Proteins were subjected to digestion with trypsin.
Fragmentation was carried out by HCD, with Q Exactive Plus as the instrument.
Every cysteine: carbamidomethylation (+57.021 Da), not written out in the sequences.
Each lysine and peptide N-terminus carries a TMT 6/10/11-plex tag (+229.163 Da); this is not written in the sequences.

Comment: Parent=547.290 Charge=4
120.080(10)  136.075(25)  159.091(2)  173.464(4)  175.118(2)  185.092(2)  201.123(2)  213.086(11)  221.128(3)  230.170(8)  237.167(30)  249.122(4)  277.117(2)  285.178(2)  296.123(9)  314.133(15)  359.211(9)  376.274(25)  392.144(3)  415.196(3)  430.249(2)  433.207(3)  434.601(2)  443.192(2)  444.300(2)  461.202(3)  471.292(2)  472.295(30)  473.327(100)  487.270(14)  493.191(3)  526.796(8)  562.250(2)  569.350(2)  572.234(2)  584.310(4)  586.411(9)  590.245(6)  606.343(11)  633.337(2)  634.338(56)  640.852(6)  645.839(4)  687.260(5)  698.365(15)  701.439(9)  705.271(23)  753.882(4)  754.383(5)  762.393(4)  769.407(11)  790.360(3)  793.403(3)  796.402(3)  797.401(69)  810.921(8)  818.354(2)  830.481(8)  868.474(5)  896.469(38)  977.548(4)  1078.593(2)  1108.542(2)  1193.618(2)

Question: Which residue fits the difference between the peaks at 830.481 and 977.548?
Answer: For a gap of 147.067, the match is phenylalanine (F), with residue mass 147.068.

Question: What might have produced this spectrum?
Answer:
1. EAGFYVPDTFEDLPK, 0.99

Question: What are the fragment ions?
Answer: {"imm(F)": 120.08, "imm(Y)": 136.08, "PD-CO internal": 185.09, "PD internal": 213.09, "TF-CO internal": 221.13, "whole tag": 230.17, "y2^2": 237.17, "TF internal": 249.12, "FE internal": 277.12, "PDT-H2O internal": 296.12, "PDT internal": 314.13, "b1": 359.21, "y1": 376.27, "FED internal": 392.14, "b2": 430.25, "PDTF internal": 461.20, "y2": 473.33, "b3": 487.27, "DTFE internal": 493.19, "y3": 586.41, "PDTFE internal": 590.25, "a4": 606.34, "b4": 634.34, "y9^2": 645.84, "y4": 701.44, "PDTFED internal": 705.27, "a5": 769.41, "b5": 797.40, "y5": 830.48, "a6": 868.47, "b6": 896.47, "y6": 977.55, "y7": 1078.59, "b8": 1108.54, "y8": 1193.62}

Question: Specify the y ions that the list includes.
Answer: y1, y2, y3, y4, y5, y6, y7, y8 and y9.

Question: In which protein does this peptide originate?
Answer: ATP citrate synthase (CTHT_0015950, G0S246, Chaetomium thermophilum), residues 326 to 340.

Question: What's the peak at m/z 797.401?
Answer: For m/z 797.401, the assignment is b5: the first 5 residues (EAGFY), charge 1+.

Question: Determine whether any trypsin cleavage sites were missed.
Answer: The peptide contains none.